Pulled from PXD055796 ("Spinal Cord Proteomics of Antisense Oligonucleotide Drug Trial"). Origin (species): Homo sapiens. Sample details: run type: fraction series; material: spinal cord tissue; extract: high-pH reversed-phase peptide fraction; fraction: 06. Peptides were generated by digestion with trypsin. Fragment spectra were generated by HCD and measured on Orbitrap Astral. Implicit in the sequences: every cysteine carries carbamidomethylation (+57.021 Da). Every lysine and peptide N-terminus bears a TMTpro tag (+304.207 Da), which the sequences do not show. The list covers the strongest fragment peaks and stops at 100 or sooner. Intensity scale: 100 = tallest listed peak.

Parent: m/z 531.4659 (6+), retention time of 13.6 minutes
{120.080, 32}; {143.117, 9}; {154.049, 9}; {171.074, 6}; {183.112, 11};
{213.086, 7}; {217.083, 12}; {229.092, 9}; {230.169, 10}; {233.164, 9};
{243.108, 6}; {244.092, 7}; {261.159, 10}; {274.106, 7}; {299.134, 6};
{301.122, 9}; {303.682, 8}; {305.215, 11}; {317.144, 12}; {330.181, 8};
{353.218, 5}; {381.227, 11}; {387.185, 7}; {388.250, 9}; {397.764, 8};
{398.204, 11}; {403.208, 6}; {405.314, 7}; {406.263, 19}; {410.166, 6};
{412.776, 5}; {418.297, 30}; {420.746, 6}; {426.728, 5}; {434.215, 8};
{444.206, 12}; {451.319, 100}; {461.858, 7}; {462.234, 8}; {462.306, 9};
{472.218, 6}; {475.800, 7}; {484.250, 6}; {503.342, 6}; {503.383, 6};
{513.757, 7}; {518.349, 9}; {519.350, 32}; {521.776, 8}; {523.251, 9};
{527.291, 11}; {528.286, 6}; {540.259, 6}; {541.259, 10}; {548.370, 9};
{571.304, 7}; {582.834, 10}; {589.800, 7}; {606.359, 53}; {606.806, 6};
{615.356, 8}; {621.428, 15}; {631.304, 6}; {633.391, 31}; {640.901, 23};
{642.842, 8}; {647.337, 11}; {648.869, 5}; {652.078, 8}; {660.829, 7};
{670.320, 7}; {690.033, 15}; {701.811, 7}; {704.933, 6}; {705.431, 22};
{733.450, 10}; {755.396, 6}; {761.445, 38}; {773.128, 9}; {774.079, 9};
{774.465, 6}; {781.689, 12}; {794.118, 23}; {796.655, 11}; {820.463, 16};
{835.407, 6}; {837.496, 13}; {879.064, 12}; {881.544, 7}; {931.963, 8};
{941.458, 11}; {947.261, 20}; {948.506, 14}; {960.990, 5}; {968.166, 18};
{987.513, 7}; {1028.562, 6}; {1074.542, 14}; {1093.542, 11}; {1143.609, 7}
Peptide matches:
* TLNQPDSQLQLTTGNGLFLSEGLK with an M+1 precursor (0.85)
Cleavages seen: 8 of 23 | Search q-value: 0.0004 | Species: Homo sapiens | Neutral mass: 3182.752 Da (M+1 peak) | Residues whose order the peaks leave open: P5-F18, S20-E21, G22-L23
Matched peaks:
120.080 Imm-F
229.092 int. GNG
274.106 int. SEG
305.215 whole tag
406.263 b1
451.319 y1
475.800 y6++
519.350 b2
528.286 precursor-H2O^6
621.428 y3
633.391 b3
733.450 y4-NH3
761.445 b4
820.463 y5-NH3
837.496 y5